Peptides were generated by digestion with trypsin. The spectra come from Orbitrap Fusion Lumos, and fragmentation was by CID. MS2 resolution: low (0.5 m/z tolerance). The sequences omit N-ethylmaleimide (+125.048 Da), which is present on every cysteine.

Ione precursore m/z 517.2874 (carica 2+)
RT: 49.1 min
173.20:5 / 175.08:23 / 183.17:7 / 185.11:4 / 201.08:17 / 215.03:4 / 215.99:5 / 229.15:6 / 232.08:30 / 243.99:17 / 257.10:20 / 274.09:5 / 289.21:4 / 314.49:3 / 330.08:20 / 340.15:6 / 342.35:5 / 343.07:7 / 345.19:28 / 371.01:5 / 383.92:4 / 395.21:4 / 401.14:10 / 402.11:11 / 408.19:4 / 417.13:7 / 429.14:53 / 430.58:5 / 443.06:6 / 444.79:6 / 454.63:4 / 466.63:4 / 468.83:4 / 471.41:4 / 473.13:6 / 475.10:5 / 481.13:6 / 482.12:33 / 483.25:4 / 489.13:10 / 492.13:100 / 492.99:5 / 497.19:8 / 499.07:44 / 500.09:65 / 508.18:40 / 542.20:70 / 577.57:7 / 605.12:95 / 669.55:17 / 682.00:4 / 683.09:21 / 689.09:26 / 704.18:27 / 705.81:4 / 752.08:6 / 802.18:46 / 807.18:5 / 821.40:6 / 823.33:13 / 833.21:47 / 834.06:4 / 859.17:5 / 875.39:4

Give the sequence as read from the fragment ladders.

With a charge of 2+, the precursor at m/z 517.2874 amounts to 1032.560 Da as a neutral molecule.

y ladder as read from the C-terminus, with water plus a proton (19.018) as the base:
y1 175.08: +156.06 = R
y2 232.08: +57.00 = G
y3 345.19: +113.11 = L/I
y4 492.13: +146.94 = F
y5 605.12: +112.99 = L/I
y6 704.18: +99.06 = V
y7 833.21: +129.03 = E
Whole peptide (MH+) minus the last y ion: 200.36 = a gap (could be A + E, or L/I + S, or T + V, in either order)

b series read N-terminus first; origin at a proton (1.007):
b2 201.08: +200.07 = a gap (could be A + E, or L/I + S, or T + V, in either order)
b3 330.08: +129.00 = E
b4 429.14: +99.06 = V
b5 542.20: +113.06 = L/I
b6 689.09: +146.89 = F
b7 802.18: +113.09 = L/I
How far from the last b ion to MH+ minus water? 213.38 = a gap (could be G + R, or N + V, in either order)

The steps fix [200.07]EVLFLGR, where a mass stands for residues that they leave open. Any L could be I.

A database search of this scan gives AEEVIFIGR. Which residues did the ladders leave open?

Gap 200.07 -> AE (200.080)
Its calculated mass is 1032.560 Da, and the precursor gives 1032.560.

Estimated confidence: secure
Peak identities:
175.08  y1
232.08  y2
345.19  y3
492.13  y4
605.12  y5
704.18  y6
833.21  y7
482.12  y8^2+
201.08  b2
330.08  b3
429.14  b4
542.20  b5
689.09  b6
802.18  b7
215.03  y2-17
475.10  y4-17
401.14  a4
508.18  p-18^2+
492.99  y4 13C
834.06  y7 13C